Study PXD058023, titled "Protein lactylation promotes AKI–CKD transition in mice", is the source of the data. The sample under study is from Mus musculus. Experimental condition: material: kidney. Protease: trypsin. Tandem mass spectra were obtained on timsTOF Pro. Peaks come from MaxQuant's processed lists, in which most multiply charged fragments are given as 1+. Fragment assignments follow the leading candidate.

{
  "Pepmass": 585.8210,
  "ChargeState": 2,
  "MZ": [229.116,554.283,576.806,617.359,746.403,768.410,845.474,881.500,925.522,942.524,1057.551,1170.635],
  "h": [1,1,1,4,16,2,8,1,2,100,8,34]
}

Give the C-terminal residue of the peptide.
That is arginine (R).

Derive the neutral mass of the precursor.
Taking the proton mass 1.00728 off the m/z and then multiplying by 2 gives 1169.627 Da.

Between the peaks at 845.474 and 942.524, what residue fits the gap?
The distance between the peaks is 97.050, which fits the residue mass of proline (P), 97.053.

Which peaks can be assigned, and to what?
{"y7": 942.52, "prec": 1170.64, "y5": 746.40, "y8": 1057.55, "y6": 845.47, "y4": 617.36, "b6": 768.41, "b2": 229.12, "b5": 554.28, "b7": 881.50, "prec-H2O^2+": 576.81}

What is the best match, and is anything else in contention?
LDPVEK[hydroxyisobutyryl]IDR
P(correct): 90%